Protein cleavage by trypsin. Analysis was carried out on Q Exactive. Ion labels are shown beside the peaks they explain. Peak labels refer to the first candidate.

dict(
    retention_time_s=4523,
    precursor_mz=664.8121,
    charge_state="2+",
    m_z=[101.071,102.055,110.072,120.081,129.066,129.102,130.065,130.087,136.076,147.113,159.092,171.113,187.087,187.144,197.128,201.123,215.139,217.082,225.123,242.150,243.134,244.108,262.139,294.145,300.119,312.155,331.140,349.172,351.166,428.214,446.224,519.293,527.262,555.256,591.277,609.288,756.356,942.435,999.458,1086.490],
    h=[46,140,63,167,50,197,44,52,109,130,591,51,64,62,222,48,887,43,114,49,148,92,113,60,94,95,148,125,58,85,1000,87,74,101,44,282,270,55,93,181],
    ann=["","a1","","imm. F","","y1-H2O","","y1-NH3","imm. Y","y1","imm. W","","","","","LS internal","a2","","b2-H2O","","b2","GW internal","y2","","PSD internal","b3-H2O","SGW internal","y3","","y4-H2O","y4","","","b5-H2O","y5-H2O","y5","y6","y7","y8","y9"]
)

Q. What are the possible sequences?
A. ELSGWFYPSDK
Certainty: 0.99
Runners-up: none

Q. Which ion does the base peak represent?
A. That peak, m/z 446.224, is y4: the last 4 residues (PSDK), charge 1+.

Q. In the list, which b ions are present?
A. b2.